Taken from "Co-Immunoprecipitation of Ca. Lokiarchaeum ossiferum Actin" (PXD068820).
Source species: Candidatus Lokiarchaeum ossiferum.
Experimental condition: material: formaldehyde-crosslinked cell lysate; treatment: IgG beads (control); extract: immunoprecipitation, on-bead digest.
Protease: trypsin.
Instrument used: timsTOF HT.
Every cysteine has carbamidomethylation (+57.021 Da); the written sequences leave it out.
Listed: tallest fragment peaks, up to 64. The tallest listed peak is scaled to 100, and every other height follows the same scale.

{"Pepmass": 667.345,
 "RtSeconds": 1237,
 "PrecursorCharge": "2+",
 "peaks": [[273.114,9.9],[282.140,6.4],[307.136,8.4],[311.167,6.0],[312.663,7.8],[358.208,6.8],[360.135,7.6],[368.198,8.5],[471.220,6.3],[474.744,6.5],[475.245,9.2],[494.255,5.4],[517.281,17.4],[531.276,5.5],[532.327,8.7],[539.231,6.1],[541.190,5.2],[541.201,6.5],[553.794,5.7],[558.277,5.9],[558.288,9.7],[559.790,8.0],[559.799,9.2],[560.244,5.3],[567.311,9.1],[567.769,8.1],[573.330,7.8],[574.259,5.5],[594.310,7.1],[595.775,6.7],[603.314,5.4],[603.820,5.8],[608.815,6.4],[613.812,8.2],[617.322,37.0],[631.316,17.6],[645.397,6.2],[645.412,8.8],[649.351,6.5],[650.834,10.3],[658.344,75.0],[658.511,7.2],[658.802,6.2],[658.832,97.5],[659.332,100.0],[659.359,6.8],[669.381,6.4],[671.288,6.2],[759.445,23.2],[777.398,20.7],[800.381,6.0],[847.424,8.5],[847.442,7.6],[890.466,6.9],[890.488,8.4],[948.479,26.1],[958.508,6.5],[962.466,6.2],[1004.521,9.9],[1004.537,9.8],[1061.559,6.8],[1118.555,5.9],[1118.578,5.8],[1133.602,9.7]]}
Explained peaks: {"precursor-NH3 2+ isotope": 659.332, "precursor-NH3 2+": 658.832, "precursor-H2O 2+": 658.344, "y_8": 948.479, "y_4": 517.281, "b_3": 273.114, "y_10 2+": 559.799, "b_4-H2O": 368.198, "y_7": 847.442, "y_11-H2O 2+": 594.310, "y_9": 1061.559, "y_8 2+": 474.744, "b_7-H2O": 671.288, "b_8-NH3": 800.381, "y_10": 1118.578, "y_11 2+ isotope": 603.820, "y_9 2+": 531.276, "y_11 2+": 603.314}
Match: QSGITDSKPLCK
Reliability: 0.99
Chemical formula: C55H96N16O20S
Theoretical neutral mass: 1332.6708 Da
Explained intensity: 50%
Bonds covered: 6 of 11
Protein's organism: Candidatus Lokiarchaeum
Neutral mass: 1332.675 Da
Stretches of unproven order: D6-K8, P9-K12